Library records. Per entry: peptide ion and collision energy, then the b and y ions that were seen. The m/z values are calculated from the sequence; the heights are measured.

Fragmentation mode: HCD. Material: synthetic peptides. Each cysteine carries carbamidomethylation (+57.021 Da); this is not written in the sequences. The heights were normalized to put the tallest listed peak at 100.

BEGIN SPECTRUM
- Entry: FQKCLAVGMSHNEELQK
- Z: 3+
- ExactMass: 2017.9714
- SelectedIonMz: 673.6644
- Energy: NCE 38
              Ion m/z    Relative intensity            assignment
=================================================================
              147.113                    77                    y1
              275.171                    37                    y2
              276.134                   100                    b2
              388.255                    32                    y3
              404.229                     4                    b3
              424.228                     7                  b7++
              449.225                    20                  y7++
              492.741                    20                  y8++
              517.298                    17                    y4
              564.260                    42                    b4
              586.772                    20                 y10++
              636.306                    14                 y11++
              646.341                    25                    y5
              671.825                    15                 y12++
              677.344                    14                    b5
              748.381                    10                    b6
              760.384                    79                    y6
              808.382                     6                 y14++
              847.449                     6                    b7
              872.429                     6                 y15++
              897.442                    41                    y7
              984.474                    55                    y8
             1115.515                    13                    y9
             1172.536                    55                   y10
             1271.605                    23                   y11
             1342.642                    18                   y12
END SPECTRUM

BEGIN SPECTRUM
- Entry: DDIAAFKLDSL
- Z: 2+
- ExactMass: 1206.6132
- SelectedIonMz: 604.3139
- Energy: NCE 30
              Ion m/z    Relative intensity            assignment
=================================================================
              132.102                    15                    y1
              219.134                    23                    y2
              231.061                    46                    b2
              344.145                    59                    b3
              415.182                    29                    b4
              447.245                     5                    y4
              486.219                    13                    b5
              575.340                    46                    y5
              722.408                    57                    y6
              793.445                    77                    y7
              864.483                   100                    y8
              977.567                     7                    y9
              989.494                    13                    b9
             1076.526                     5                   b10
END SPECTRUM

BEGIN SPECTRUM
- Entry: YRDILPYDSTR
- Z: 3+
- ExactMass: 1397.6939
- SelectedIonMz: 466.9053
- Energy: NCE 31
              Ion m/z    Relative intensity            assignment
=================================================================
              175.119                     7                    y1
              218.103                     2                  b3++
              274.645                     4                  b4++
              276.167                     2                    y2
              320.172                     3                    b2
              363.199                    34                    y3
              369.674                    57                  y6++
              379.713                     3                  b6++
              435.199                    41                    b3
              478.226                    61                    y4
              548.283                    87                    b4
              641.289                    64                    y5
              661.367                    93                    b5
              738.342                   100                    y6
END SPECTRUM

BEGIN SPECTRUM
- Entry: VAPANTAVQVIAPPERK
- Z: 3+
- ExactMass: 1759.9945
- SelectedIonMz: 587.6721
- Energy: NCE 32
              Ion m/z    Relative intensity            assignment
=================================================================
              147.113                     3                    y1
              171.113                    19                    b2
              268.166                     2                    b3
              303.214                     4                    y2
              313.685                    34                  y5++
              349.203                    10                  y6++
              405.745                     3                  y7++
              519.309                     2                  y9++
              529.309                    13                    y4
              554.293                    16                    b6
              568.843                     2                 y10++
              625.330                     3                    b7
              626.362                   100                    y5
              654.885                     2                 y12++
              697.399                    55                    y6
              711.907                     6                 y13++
              747.425                     6                 y14++
              795.952                    17                 y15++
              810.483                    27                    y7
              831.470                     2                 y16++
              852.457                     4                    b9
              909.552                    12                    y8
              951.526                     1                   b10
             1037.610                     9                    y9
             1136.679                     5                   y10
             1207.716                     2                   y11
             1308.763                     1                   y12
END SPECTRUM

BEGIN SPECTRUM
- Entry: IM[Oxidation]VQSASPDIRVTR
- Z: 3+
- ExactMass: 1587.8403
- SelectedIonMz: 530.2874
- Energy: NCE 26
              Ion m/z    Relative intensity            assignment
=================================================================
              261.127                    21                    b2
              322.714                    22                  y5++
              360.195                     6                    b3
              428.754                     2                  y7++
              472.270                     4                  y8++
              488.254                     2                    b4
              507.788                     8                  y9++
              551.304                    29                 y10++
              615.333                    39                 y11++
              644.420                     3                    y5
              664.868                   100                 y12++
              738.385                    11                 y13++
END SPECTRUM

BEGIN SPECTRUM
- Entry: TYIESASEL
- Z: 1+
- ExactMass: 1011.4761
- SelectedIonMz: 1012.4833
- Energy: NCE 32
              Ion m/z    Relative intensity            assignment
=================================================================
              261.145                     4                    y2
              265.118                   100                    b2
              348.177                     7                    y3
              378.202                    36                    b3
              419.214                     2                    y4
              507.245                    19                    b4
              594.277                     7                    b5
              635.288                     3                    y6
              665.314                     6                    b6
              748.372                     2                    y7
              752.346                     3                    b7
END SPECTRUM

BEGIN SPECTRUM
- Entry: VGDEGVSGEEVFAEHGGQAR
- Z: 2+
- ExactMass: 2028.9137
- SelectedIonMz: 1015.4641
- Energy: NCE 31
              Ion m/z    Relative intensity            assignment
=================================================================
              157.097                     5                    b2
              175.119                    14                    y1
              246.156                     8                    y2
              272.124                    21                    b3
              374.215                     3                    y3
              401.167                    10                    b4
              431.236                    11                    y4
              458.188                    30                    b5
              488.258                    54                    y5
              536.270                     3                 y10++
              557.257                    13                    b6
              600.791                     3                 y11++
              625.316                    70                    y6
              644.289                     4                    b7
              665.313                     2                 y12++
              693.823                     5                 y13++
              701.310                     3                    b8
              737.339                    21                 y14++
              754.359                    38                    y7
              786.874                     6                 y15++
              815.384                    12                 y16++
              825.396                    56                    y8
              830.353                     5                    b9
              879.906                    13                 y17++
              937.419                     6                 y18++
              959.395                    11                   b10
              965.930                    10                 y19++
              972.465                    85                    y9
             1058.464                     6                   b11
             1071.533                    36                   y10
             1200.576                    37                   y11
             1205.532                     1                   b12
             1329.618                    15                   y12
             1386.640                    50                   y13
             1405.612                     1                   b14
             1473.672                   100                   y14
             1542.671                     3                   b15
             1572.740                     7                   y15
             1599.692                     2                   b16
             1629.762                     9                   y16
END SPECTRUM

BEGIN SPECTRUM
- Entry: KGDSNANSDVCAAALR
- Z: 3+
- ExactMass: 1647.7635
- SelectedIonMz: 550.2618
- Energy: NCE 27
              Ion m/z    Relative intensity            assignment
=================================================================
              175.119                     6                    y1
              251.161                     2                  y5++
              287.135                     2                  b6++
              288.203                     6                    y2
              301.151                     2                    b3
              331.176                    29                  y6++
              344.156                     5                  b7++
              359.240                    19                    y3
              380.710                     8                  y7++
              387.672                     7                  b8++
              388.183                     3                    b4
              430.277                    49                    y4
              445.186                    14                  b9++
              494.720                     7                 b10++
              501.314                    73                    y5
              502.226                     6                    b5
              573.263                    13                    b6
              574.280                     3                 y11++
              574.735                     4                 b11++
              610.254                     3                 b12++
              645.773                     1                 b13++
              661.345                   100                    y6
              687.306                    11                    b7
              760.413                    16                    y7
              774.338                     4                    b8
              875.440                     5                    y8
              889.365                    56                    b9
              962.472                     4                    y9
              988.433                    22                   b10
             1148.464                     2                   b11
END SPECTRUM